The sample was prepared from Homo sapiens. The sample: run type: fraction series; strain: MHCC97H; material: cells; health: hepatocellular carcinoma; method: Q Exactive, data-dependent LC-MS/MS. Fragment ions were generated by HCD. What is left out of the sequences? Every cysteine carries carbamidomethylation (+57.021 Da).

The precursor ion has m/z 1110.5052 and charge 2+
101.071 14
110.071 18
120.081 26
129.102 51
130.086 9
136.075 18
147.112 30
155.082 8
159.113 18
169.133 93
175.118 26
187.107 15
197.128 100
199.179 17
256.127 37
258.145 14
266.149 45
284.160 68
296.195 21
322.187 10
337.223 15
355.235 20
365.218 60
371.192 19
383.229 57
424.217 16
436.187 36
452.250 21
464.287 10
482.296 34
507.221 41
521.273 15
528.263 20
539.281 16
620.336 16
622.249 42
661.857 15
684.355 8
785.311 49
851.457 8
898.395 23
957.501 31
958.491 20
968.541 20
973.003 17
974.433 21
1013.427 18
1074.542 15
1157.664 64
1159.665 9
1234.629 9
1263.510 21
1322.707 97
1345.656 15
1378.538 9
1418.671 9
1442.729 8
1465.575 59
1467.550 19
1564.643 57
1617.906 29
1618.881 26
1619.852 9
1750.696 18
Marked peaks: y1-H2O 129.102, y1-NH3 130.086, imm Y 136.075, y1 147.112, b3-H2O 256.127, y2-H2O 258.145, internal SVP-H2O 266.149, internal SVP 284.160, internal VPV 296.195, b4 371.192, internal SVPV 383.229, y3 436.187, b5-H2O 452.250, internal PVSVV 482.296, y4 507.221, b6-H2O 539.281, y5 622.249, y6 785.311, y7 898.395, y8 1013.427, y10 1263.510, y11 1378.538, y12 1465.575, y13 1564.643
Candidates: {"SSVPVSVVSDSYDIYN[Deamidated]ACEK": 0.99}
PTMs: deamidation on N16
Mass error: +0.8 ppm
Protein match: Nicotinamide phosphoribosyltransferase (NAMPT, P43490)
Protein positions: 270-289
Neutral mass: 2218.996 Da
Order taken from the database: S1-P4, V5-V7, S11-Y12, C18-E19